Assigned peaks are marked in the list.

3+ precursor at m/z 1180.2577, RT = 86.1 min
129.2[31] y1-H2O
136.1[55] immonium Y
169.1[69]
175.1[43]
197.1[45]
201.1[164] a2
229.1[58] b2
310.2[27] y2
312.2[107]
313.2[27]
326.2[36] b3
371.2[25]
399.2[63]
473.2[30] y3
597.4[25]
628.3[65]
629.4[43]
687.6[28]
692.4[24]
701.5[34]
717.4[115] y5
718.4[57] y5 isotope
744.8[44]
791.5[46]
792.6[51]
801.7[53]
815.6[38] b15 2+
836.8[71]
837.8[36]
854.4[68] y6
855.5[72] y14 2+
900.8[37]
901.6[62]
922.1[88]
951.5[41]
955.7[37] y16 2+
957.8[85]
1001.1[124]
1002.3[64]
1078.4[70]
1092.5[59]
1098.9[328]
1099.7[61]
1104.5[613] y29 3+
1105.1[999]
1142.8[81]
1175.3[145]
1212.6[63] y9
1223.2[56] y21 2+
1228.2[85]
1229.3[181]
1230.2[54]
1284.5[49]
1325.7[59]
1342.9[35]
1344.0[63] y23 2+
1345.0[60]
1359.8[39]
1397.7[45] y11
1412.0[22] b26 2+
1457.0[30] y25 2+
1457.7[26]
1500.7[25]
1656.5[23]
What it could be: {"DIPVDSPELKEVLGHSIAQLNAENDHPFYYK": "98%"}
PTMs: none
Formula: C160H240N40O51
Cleavages seen: 13 of 30
Residues whose order the peaks leave open: D1-I2, V4-S6, P7-E8, L9-K10, E11-H15, S16-I17, A18-L20, N21-A22, E23-D25, P27-F28, Y30-K31

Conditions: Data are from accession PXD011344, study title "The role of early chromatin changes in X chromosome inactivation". The origin of the sample is Mus musculus. Experimental condition: strain: TX1072 female embryonic stem cell line or derived clone; material: embryonic stem cell nuclear extract; extract: anti-FLAG immunoprecipitation, on-bead digest. Protein cleavage by trypsin. MS instrument: Orbitrap Fusion | fragmentation: HCD. Fragment masses are of low resolution, good to about 0.5 m/z.